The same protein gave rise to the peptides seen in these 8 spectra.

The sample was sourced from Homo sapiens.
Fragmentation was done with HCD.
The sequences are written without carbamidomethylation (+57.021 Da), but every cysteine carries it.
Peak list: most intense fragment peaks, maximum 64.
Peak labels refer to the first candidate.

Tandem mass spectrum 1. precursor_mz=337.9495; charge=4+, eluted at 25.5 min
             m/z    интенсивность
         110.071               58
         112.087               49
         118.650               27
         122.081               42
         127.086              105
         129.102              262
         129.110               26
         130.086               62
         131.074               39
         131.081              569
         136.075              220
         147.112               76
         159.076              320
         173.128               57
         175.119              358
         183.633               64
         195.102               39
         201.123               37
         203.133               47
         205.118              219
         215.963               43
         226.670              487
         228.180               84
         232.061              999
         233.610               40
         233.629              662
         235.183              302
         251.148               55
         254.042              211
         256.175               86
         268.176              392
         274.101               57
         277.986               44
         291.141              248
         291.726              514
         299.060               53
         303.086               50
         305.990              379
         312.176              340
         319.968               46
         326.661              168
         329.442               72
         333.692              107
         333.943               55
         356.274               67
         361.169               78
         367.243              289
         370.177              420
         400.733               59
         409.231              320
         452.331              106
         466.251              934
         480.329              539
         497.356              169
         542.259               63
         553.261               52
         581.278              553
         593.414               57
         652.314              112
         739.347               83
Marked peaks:
y1+ +R 175.119
y2+ +H 312.176
y3+ +P 409.231
y3++ 205.118
y4+ +G 466.251
y4++ 233.629
y5+ +D 581.278
y5++ 291.141
y6+ +A 652.314
y6++ 326.661
y7+ +S 739.347
y7++ 370.177
b4+ 497.356
y7-H2O++ 361.169
b2-NH3+ 268.176
b3-NH3+ 367.243
b3-H2O++ 183.633
b4-NH3+ 480.329
b5-NH3+ 593.414
a3+ 356.274
prec-NH3++++ 333.692
internal-SA-CO 131.081
internal-SA 159.076
internal-LS-CO 173.128
internal-LS 201.123
internal-RV-CO 228.180
internal-RV 256.175
internal-SAD 274.101
imm. H 110.071
imm. R-NH3 112.087
prec-NH3++++ isotope 333.943
First choice: KRVLLSADGPHR
Est. probability: 99%

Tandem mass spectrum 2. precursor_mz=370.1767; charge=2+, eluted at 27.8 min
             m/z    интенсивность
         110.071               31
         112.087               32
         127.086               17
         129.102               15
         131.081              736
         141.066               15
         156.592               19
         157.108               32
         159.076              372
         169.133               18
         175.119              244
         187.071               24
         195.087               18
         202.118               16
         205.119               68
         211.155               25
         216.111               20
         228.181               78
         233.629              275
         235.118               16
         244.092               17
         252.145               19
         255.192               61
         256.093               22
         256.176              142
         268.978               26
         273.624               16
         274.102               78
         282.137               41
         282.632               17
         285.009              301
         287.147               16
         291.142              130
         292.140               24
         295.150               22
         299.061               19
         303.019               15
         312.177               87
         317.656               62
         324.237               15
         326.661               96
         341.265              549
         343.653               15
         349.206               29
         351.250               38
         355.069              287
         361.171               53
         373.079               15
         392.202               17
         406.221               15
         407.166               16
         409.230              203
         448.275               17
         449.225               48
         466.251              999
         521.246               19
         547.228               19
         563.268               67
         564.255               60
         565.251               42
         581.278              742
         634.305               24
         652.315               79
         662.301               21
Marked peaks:
y1+ +R 175.119
y2+ +H 312.177
y3+ +P 409.230
y4+ +G 466.251
y4++ 233.629
y5+ +D 581.278
y5++ 291.142
y6+ +A 652.315
y6++ 326.661
b2+ +SA 159.076
b3+ +D 274.102
y1-H2O+ 157.108
y2-NH3+ 295.150
y3-NH3+ 392.202
y4-NH3+ 449.225
y5-H2O+ 563.268
y5-NH3+ 564.255
y5-H2O++ 282.137
y5-NH3++ 282.632
y6-H2O+ 634.305
y6-H2O++ 317.656
b2-H2O+ 141.066
b3-H2O+ 256.093
b6-H2O+ 547.228
a2+ 131.081
prec-H2O++ 361.171
internal-AD 187.071
internal-PH 235.118
internal-ADG 244.092
internal-GPH 292.140
internal-DGPH 407.166
imm. H 110.071
imm. R-NH3 112.087
First choice: SADGPHR
Est. probability: 99%

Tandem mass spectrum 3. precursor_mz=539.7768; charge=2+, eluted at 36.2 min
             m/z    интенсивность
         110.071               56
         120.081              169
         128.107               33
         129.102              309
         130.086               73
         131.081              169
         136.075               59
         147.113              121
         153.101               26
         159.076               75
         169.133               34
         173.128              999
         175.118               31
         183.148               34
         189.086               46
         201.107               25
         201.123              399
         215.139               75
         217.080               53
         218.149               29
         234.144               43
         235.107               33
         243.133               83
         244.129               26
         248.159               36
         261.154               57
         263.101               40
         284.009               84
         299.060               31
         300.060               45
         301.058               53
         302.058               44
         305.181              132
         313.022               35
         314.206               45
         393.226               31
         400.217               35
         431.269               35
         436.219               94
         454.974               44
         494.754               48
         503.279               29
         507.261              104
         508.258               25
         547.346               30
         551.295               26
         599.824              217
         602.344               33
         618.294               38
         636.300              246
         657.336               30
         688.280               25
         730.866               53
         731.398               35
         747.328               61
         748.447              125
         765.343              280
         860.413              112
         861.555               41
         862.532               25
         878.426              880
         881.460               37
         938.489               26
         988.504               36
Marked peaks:
y1+ +K 147.113
y2+ +T 248.159
y3+ +G 305.181
y4+ +M 436.219
y5+ +A 507.261
y6+ +E 636.300
y7+ +E 765.343
y8+ +L 878.426
b2+ +TV 201.123
b3+ +L 314.206
y1-H2O+ 129.102
y1-NH3+ 130.086
y6-H2O+ 618.294
y7-H2O+ 747.328
y8-H2O+ 860.413
a2+ 173.128
internal-GT-CO 131.081
internal-GT 159.076
internal-LE-CO 215.139
internal-LE 243.133
First choice: TVLEEAMGTK
Est. probability: 99%

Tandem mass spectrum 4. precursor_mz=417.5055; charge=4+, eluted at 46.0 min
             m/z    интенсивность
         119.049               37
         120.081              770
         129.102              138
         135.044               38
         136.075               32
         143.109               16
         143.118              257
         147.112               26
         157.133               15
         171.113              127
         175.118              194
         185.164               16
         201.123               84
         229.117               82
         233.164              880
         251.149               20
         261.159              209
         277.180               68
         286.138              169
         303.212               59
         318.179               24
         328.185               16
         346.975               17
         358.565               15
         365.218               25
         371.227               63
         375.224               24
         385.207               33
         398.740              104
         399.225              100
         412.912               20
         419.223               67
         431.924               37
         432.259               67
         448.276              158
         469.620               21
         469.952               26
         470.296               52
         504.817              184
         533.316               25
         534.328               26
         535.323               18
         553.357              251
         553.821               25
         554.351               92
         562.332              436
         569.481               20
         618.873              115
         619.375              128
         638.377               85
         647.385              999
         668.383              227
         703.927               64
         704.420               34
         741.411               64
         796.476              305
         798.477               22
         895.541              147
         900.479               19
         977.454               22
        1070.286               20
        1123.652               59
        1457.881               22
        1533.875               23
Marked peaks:
y1+ +R 175.118
y2+ +K 303.212
y4+ +HL 553.357
y4++ 277.180
y5+ +D 668.383
y6+ +K 796.476
y6++ 398.740
y7+ +V 895.541
y7++ 448.276
y8++ +L 504.817
y9+ +D 1123.652
y9++ 562.332
y9+++ 375.224
y10++ +I 618.873
y10+++ 412.912
y11++ +G 647.385
y11+++ 431.924
y12++ +I 703.927
y12+++ 469.620
b2+ +LF 261.159
y9-NH3++ 553.821
y11-H2O++ 638.377
a2+ 233.164
internal-IG-CO 143.118
internal-IG 171.113
internal-ID-CO 201.123
internal-ID 229.117
internal-HL 251.149
internal-GID 286.138
internal-FIG 318.179
internal-DLV 328.185
internal-IGID 399.225
imm. F 120.081
y12+++ isotope 469.952
y10++ isotope 619.375
First choice: LFIGIDLVKDHLKR
Est. probability: 99%

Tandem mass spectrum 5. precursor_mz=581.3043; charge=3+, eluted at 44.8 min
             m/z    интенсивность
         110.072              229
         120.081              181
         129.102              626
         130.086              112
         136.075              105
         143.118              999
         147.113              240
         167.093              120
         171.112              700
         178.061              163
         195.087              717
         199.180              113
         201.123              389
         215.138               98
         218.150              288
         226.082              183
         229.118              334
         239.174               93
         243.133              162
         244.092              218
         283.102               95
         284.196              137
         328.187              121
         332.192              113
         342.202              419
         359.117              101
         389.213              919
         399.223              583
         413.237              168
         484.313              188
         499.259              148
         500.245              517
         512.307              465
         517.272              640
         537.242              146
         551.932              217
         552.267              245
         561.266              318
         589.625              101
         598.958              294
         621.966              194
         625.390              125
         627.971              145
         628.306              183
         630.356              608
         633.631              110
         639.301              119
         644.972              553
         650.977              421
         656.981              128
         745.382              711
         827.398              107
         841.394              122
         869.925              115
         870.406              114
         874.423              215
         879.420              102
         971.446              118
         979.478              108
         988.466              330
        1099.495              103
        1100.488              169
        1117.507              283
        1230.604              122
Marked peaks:
y1+ +K 147.113
y2+ +A 218.150
y3+ +N 332.192
y4+ +G 389.213
y5+ +Q 517.272
y6+ +L 630.356
y7+ +D 745.382
y8+ +E 874.423
y9+ +N 988.466
y10+ +E 1117.507
y11+ +I 1230.604
b2+ +AV 171.112
b3+ +L 284.196
b4+ +D 399.223
b5+ +I 512.307
b6+ +I 625.390
y1-H2O+ 129.102
y1-NH3+ 130.086
y2-NH3+ 201.123
y5-NH3+ 500.245
y9-NH3+ 971.446
y10-H2O+ 1099.495
y10-NH3+ 1100.488
a2+ 143.118
a5+ 484.313
internal-IE-CO 215.138
internal-EN-H2O 226.082
internal-LD 229.118
internal-IE 243.133
internal-EN 244.092
internal-VLD 328.187
internal-LDI 342.202
internal-NED 359.117
First choice: AVLDIIENEDLQGNAK
Est. probability: 99%

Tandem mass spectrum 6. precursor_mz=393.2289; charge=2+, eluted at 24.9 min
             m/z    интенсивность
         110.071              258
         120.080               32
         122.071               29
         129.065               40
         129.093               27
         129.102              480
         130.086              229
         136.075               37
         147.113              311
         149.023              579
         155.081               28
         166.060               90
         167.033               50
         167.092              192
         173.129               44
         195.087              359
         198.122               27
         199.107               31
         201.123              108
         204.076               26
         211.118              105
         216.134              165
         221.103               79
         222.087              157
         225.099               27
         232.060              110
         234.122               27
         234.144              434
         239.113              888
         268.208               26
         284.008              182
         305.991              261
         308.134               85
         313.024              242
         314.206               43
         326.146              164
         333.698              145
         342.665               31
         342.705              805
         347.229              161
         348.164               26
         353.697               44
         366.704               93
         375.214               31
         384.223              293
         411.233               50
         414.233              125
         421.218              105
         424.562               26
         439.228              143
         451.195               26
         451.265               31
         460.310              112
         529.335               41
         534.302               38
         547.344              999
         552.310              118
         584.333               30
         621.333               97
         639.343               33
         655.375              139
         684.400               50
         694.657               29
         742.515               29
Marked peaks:
y1+ +K 147.113
y2+ +S 234.144
y3+ +L 347.229
y4+ +L 460.310
y5+ +S 547.344
y6+ +H 684.400
y6++ 342.705
b2+ +TH 239.113
b3+ +S 326.146
b4+ +L 439.228
b5+ +L 552.310
b6+ +S 639.343
y1-H2O+ 129.102
y1-NH3+ 130.086
y2-H2O+ 216.134
y5-H2O+ 529.335
y6-H2O++ 333.698
b2-H2O+ 221.103
b3-H2O+ 308.134
b4-H2O+ 421.218
b5-H2O+ 534.302
b6-H2O+ 621.333
a2+ 211.118
a4+ 411.233
prec-H2O++ 384.223
internal-SL-CO 173.129
internal-SL 201.123
internal-HS 225.099
internal-SLL 314.206
internal-HSLL 451.265
imm. H 110.071
First choice: THSLLSK
Est. probability: 99%

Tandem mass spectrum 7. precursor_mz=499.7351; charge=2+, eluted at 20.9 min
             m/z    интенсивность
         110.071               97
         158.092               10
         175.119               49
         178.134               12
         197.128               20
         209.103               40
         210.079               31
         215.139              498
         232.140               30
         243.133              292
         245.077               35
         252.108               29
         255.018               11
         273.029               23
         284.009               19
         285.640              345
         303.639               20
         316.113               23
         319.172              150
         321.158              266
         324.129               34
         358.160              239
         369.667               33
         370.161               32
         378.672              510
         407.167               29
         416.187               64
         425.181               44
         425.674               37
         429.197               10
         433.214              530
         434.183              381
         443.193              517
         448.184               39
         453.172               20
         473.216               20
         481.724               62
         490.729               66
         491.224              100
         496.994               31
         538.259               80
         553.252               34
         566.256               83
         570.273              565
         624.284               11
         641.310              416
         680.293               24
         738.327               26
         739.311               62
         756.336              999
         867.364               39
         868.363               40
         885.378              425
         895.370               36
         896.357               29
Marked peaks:
y1+ +R 175.119
y2+ +G 232.140
y3+ +S 319.172
y4+ +N 433.214
y5+ +H 570.273
y5++ 285.640
y6+ +A 641.310
y6++ 321.158
y7+ +D 756.336
y7++ 378.672
y8+ +E 885.378
y8++ 443.193
b2+ +IE 243.133
b3+ +D 358.160
b4+ +A 429.197
b5+ +H 566.256
b6+ +N 680.293
y1-NH3+ 158.092
y4-NH3+ 416.187
y5-NH3+ 553.252
y6-NH3+ 624.284
y7-H2O+ 738.327
y7-NH3+ 739.311
y7-H2O++ 369.667
y7-NH3++ 370.161
y8-H2O+ 867.364
y8-H2O++ 434.183
a2+ 215.139
a5+ 538.259
prec-H2O++ 490.729
prec-NH3++ 491.224
internal-AH 209.103
internal-ED 245.077
internal-HN 252.108
internal-EDA 316.113
internal-DAH 324.129
internal-EDAH 453.172
imm. H 110.071
y8-H2O+ isotope 868.363
First choice: IEDAHNSGR
Est. probability: 99%

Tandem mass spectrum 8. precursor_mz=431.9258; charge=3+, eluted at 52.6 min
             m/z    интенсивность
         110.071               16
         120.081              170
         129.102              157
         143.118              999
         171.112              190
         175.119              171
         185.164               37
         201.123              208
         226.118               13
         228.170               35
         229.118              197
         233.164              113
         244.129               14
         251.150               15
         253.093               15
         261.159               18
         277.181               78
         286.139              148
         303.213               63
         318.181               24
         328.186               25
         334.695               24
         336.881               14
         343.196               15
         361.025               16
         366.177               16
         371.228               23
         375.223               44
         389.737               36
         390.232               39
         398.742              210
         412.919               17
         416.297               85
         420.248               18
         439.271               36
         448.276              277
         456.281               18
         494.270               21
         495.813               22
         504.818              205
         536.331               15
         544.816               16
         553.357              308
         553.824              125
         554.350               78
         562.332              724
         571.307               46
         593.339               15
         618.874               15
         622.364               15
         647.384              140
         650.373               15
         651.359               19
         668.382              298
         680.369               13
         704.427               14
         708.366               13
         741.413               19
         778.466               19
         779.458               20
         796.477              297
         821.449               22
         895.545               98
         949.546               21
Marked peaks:
y1+ +R 175.119
y2+ +K 303.213
y3+ +L 416.297
y4+ +H 553.357
y4++ 277.181
y5+ +D 668.382
y5++ 334.695
y6+ +K 796.477
y6++ 398.742
y7+ +V 895.545
y7++ 448.276
y8++ +L 504.818
y8+++ 336.881
y9++ +D 562.332
y9+++ 375.223
y10++ +I 618.874
y10+++ 412.919
b2+ +GI 171.112
b3+ +D 286.139
b7+ 741.413
y4-NH3+ 536.331
y5-H2O+ 650.373
y5-NH3+ 651.359
y6-H2O+ 778.466
y6-NH3+ 779.458
y6-H2O++ 389.737
y6-NH3++ 390.232
y7-H2O++ 439.271
y8-H2O++ 495.813
a2+ 143.118
prec++ 647.384
internal-ID-CO 201.123
internal-VK 228.170
internal-ID 229.118
internal-KD 244.129
internal-HL 251.150
internal-DH 253.093
internal-DLV 328.186
internal-VKD 343.196
internal-DHL 366.177
internal-DLVK 456.281
internal-KDHL 494.270
imm. H 110.071
First choice: GIDLVKDHLKR
Est. probability: 99%

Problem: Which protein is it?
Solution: Ethanolamine-phosphate phospho-lyase (ETNPPL, Q8TBG4).

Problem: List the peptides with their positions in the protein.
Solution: IEDAHNSGR (197-205), AVLDIIENEDLQGNAK (322-337), LFIGIDLVKDHLKR (365-378), GIDLVKDHLKR (368-378), KRVLLSADGPHR (395-406), SADGPHR (400-406), TVLEEAMGTK (434-443), THSLLSK (489-495).

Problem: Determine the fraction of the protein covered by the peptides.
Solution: 68 of 499 residues; coverage 14%.